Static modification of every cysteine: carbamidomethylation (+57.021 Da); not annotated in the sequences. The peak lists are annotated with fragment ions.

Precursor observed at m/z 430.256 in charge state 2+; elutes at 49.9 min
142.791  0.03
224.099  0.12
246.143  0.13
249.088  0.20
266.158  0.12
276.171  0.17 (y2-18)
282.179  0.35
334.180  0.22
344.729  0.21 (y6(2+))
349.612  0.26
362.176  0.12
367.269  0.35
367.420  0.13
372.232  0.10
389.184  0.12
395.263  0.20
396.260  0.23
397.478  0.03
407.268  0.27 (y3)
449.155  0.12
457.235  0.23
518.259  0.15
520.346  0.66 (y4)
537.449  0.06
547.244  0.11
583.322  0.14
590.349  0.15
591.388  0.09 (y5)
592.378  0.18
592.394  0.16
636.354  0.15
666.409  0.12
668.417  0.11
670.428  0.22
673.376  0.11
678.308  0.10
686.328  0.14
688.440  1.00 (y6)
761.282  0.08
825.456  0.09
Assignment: GNPALIFK (very high, 99%)
Formula: C41H66N10O10
Theoretical neutral mass: 858.4963 Da
Backbone bonds with an ion: 4 of 7
From protein: Lycopene beta-cyclase (SAMN05444388_108104, A0A1M5RD12)
Residues: 351-358
Taxon: Flavobacterium johnsoniae
Observed mass: 858.497 Da

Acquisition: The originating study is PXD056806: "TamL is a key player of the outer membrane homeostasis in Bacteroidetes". Sampled organism(s): Flavobacterium johnsoniae. Sample details: medium: CYE medium. Cleavage enzyme: trypsin. Data were collected on timsTOF Pro.